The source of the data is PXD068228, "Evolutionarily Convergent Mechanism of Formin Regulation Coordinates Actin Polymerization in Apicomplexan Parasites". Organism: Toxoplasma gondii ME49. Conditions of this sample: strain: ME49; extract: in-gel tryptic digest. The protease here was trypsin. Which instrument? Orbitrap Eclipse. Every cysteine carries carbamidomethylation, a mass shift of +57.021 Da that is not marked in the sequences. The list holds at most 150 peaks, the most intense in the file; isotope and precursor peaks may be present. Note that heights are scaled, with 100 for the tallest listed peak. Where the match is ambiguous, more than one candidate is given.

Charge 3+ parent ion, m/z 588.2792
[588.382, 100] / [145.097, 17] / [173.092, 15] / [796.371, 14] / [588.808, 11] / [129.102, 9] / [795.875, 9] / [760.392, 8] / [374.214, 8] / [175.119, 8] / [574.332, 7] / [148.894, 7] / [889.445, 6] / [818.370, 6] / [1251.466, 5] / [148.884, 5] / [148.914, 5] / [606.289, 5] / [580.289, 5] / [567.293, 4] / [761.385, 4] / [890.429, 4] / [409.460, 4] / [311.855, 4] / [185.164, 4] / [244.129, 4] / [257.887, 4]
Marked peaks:
145.097 a2
173.092 b2
796.371 y16^2 iso1
795.875 y16^2
760.392 y7
374.214 y3
175.119 y1
574.332 y5
889.445 y8
244.129 b3
Leading candidate: TAAGGKDSADEGESLAQR
Probability correct: 0.90
Theoretical neutral mass: 1761.8129 Da | Precursor error: +1.6 ppm | Intensity explained: 34% | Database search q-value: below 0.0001 | Protein: Nucleosome assembly protein (Nap) protein (TGME49_256060, S8GBJ8) | Location: 500-517 | Organism: Toxoplasma gondii | Measured neutral mass: 1761.816 Da | Stretches of unproven order: T1-A2, G4-D10, G12-E13, S14-L15, A16-Q17